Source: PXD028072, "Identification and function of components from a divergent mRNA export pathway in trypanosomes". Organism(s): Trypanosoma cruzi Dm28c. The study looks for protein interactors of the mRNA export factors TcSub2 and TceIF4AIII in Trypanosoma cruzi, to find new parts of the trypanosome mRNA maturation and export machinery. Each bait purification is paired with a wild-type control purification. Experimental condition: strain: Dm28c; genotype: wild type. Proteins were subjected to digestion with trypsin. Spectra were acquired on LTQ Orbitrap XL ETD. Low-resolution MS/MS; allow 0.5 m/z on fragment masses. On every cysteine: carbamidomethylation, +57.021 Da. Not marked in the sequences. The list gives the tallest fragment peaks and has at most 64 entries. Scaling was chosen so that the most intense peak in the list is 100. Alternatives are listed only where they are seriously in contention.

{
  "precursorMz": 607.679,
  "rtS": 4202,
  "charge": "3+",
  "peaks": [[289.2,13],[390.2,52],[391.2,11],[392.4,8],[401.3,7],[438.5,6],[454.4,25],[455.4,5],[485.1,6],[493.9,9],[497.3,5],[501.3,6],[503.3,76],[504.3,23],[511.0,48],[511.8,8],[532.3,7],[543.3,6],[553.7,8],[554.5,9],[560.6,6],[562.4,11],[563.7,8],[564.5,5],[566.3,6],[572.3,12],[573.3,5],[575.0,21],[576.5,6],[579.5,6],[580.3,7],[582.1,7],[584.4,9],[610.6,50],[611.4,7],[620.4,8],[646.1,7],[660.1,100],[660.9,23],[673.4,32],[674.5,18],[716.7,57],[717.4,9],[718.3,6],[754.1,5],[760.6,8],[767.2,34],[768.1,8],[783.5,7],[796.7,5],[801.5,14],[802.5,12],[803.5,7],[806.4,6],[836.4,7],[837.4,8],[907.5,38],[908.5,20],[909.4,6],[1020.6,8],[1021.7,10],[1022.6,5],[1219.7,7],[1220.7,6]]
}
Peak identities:
- y2, 289.2
- y3, 390.2
- y4, 503.3
- y6, 673.4
- y7, 801.5
- y7++, 401.3
- b6, 620.4
- b8, 836.4
- b9, 907.5
- b9++, 454.4
- b10, 1020.6
- b10++, 511.0
- b11++, 575.0
- b12, 1219.7
- b12++, 610.6
- b13++, 660.1
- b14++, 716.7
- b15++, 767.2
- y5-H2O, 584.4
- y7-H2O, 783.5
- y3 M+1, 391.2
- y4 M+1, 504.3
- y6 M+1, 674.5
- b9 M+1, 908.5
- b12 M+1, 1220.7
Match: IPPAQLSEAIQAVLTNR, 0.99
PTMs: none
Formula: C80H137N23O25
Monoisotopic mass: 1820.0156 Da
Measured neutral mass: 1820.015 Da
Residues the ladder does not order: I1-L6, S7-E8, N16-R17